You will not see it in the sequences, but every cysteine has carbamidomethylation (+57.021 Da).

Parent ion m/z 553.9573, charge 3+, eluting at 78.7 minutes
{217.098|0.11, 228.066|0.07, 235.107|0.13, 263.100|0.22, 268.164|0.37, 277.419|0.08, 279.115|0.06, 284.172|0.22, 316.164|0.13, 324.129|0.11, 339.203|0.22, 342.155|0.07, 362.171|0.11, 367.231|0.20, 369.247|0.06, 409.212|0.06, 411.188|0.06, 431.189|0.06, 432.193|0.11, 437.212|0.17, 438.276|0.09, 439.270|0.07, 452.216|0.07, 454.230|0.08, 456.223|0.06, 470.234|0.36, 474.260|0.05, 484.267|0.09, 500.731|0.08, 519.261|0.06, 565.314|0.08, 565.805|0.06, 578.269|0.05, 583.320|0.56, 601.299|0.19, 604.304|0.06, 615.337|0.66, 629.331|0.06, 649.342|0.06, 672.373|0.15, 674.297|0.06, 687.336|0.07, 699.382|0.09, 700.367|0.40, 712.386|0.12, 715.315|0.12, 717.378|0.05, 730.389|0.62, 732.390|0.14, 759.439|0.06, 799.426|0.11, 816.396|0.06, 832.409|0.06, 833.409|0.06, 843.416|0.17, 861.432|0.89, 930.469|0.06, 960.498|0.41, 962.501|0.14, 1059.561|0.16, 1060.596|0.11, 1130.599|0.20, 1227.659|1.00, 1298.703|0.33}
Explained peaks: 235.11 = a2+, 263.10 = b2+, 268.16 = internal VAP, 279.12 = internal MF, 284.17 = y2+, 324.13 = internal GEH, 339.20 = internal VAPA, 362.17 = b3+, 437.21 = internal LGEH, 470.23 = y4+, 565.31 = y5-H2O+, 565.81 = y10++, 583.32 = y5+, 601.30 = b6+, 672.37 = a7+, 699.38 = y13++, 700.37 = b7+, 712.39 = y6-H2O+, 730.39 = y6+, 799.43 = b8+, 843.42 = y7-H2O+, 861.43 = y7+, 930.47 = b9+, 960.50 = y8+, 1059.56 = y9+, 1130.60 = y10+, 1227.66 = y11+, 1298.70 = y12+
Call: FDVAPAVVMFLGEHK [very high]
Molecular formula: C78H118N18O20S; Theoretical neutral mass: 1658.8490 Da; Error: +0.6 ppm; Intensity explained: 69%; Backbone bonds with an ion: 11 of 14; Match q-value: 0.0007; Protein: Outer membrane protein beta-barrel domain-containing protein (Fjoh_1311, A5FKD0); Position in protein: 135-149; Residues whose order the peaks leave open: F1-D2, G12-E13, H14-K15

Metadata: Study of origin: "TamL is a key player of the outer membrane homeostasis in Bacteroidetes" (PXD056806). The sample was prepared from Flavobacterium johnsoniae. Sample details: medium: CYE medium. Protease: trypsin. Instrument of acquisition: timsTOF Pro.